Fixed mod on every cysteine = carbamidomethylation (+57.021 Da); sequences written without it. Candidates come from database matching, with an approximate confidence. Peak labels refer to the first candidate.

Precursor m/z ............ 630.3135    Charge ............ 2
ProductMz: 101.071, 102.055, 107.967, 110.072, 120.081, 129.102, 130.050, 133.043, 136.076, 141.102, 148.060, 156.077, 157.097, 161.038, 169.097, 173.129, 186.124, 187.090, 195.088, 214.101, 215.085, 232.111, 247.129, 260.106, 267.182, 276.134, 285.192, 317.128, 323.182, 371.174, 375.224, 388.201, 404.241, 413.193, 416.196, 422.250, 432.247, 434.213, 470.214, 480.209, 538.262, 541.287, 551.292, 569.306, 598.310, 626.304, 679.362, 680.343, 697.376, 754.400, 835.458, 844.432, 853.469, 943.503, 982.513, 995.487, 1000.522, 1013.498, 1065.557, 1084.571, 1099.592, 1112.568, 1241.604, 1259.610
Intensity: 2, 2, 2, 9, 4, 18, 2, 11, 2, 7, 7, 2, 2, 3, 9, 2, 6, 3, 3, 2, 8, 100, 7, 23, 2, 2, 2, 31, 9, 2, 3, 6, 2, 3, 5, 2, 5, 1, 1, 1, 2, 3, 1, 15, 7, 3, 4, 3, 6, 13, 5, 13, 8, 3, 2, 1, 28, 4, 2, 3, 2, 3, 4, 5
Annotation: 148.060 = y1 | 247.129 = y2 | 375.224 = y3 | 432.247 = y4 | 569.306 = y5 | 844.432 = y7 | 943.503 = y8 | 1000.522 = y9 | 1099.592 = y10 | 260.106 = b2 | 317.128 = b3 | 416.196 = b4 | 1013.498 = b9 | 1112.568 = b10 | 130.050 = y1-H2O | 551.292 = y5-H2O | 680.343 = y6-NH3 | 982.513 = y9-H2O | 995.487 = b9-H2O | 133.043 = a1 | 232.111 = a2 | 388.201 = a4 | 1084.571 = a10 | 129.102 = int. VG-CO | 157.097 = int. VG | 186.124 = int. GK | 195.088 = int. HG | 276.134 = int. FQ | 285.192 = int. GKV | 323.182 = int. HGK | 413.193 = int. FQH | 422.250 = int. HGKV | 470.214 = int. FQHG | 101.071 = Imm-Q | 102.055 = Imm-E | 110.072 = Imm-H | 120.081 = Imm-F
Plausible peptides:
1. CVGVFQHGKVE, probability 99%
Calculated monoisotopic mass: 1258.6128 Da | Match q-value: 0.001 | Observed mass: 1258.612 Da | Order not shown by the fragments: F5-Q6

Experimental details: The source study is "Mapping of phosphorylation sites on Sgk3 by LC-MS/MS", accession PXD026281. The sample under study is from Homo sapiens. The sample: strain: HEK 293T cells (expression host); material: purified recombinant Sgk3 protein; extract: GluC digest. The enzyme used for digestion was Glu-C. Data acquired on Q Exactive. The software merged each recognised isotope cluster into one peak at charge 1.